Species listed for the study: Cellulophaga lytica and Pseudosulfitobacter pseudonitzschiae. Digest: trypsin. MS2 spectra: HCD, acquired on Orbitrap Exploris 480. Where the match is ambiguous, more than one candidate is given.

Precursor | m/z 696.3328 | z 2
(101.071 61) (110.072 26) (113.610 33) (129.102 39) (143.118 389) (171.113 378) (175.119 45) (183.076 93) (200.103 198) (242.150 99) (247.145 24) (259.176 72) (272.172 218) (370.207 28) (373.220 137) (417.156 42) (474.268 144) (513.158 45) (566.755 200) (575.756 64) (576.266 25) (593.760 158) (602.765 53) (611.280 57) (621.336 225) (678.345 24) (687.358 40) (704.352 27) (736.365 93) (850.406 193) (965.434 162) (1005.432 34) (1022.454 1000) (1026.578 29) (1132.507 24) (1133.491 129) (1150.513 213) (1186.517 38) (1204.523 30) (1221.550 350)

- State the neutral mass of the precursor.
  1390.651 Da, where the mass equals 2 times (m/z − 1.00728).

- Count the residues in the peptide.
  The peptide has 13 residues.

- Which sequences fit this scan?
  AVAQGDNDFTTPR (99%)

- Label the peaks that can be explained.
  Q immonium at 101.071, a2 at 143.118, b2 at 171.113, y1 at 175.119, AQ internal at 200.103, b3 at 242.150, y2 at 272.172, b4 at 370.207, y3 at 373.220, y4 at 474.268, y10-H2O²⁺ at 566.755, y10²⁺ at 575.756, y11-NH3²⁺ at 602.765, y11²⁺ at 611.280, y5 at 621.336, y6 at 736.365, y7 at 850.406, y8 at 965.434, y9-NH3 at 1005.432, y9 at 1022.454, y10-H2O at 1132.507, y10-NH3 at 1133.491, y10 at 1150.513, y11-NH3 at 1204.523, y11 at 1221.550